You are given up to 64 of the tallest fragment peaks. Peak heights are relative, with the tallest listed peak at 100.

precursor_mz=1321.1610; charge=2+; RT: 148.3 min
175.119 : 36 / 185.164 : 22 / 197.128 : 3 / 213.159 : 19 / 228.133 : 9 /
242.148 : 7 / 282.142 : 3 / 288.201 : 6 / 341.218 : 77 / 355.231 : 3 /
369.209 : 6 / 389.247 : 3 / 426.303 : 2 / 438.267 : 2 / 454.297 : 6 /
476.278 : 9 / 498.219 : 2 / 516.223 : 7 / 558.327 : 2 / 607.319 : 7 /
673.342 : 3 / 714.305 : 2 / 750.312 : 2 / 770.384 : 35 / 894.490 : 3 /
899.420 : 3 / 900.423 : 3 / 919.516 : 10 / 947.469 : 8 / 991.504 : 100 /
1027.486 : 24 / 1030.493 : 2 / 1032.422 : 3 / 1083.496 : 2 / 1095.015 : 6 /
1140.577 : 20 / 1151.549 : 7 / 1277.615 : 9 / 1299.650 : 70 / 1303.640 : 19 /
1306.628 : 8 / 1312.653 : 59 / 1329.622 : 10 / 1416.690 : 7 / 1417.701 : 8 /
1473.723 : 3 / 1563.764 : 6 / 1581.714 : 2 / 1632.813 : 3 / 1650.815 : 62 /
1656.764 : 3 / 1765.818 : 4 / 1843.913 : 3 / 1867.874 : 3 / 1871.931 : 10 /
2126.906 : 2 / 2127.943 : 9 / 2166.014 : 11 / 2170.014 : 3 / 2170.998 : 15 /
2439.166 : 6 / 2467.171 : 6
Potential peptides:
1. LVQLPTTTDSFLYLGAEYMSTIR with a sodium ion in place of a proton (+21.982 Da) (unlocalised) | 0.90
Observed mass: 2640.307 Da
Identified fragments: {"y1": 175.12, "a2": 185.16, "b2": 213.16, "int(VQ)": 228.13, "int(QL)": 242.15, "y2": 288.20, "b3": 341.22, "y3": 389.25, "a4": 426.30, "int(VQLP)": 438.27, "b4": 454.30, "y4": 476.28, "y5": 607.32, "y6": 770.38, "y7": 899.42, "y7+i": 900.42, "b9": 991.50, "y9": 1027.49, "y10": 1140.58, "y11": 1303.64, "precursor-NH3²⁺": 1312.65, "y12": 1416.69, "y12+i": 1417.70, "y13": 1563.76, "y14-H2O": 1632.81, "y14": 1650.82, "b17": 1871.93, "b19": 2166.01, "y19-H2O": 2170.01, "y19-NH3": 2171.00, "b22": 2467.17}

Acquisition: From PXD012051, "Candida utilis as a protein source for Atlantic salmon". Sample organism: Salmo salar. Sample conditions: material: blood plasma. Protein digestion was performed with trypsin. Measured on Q Exactive.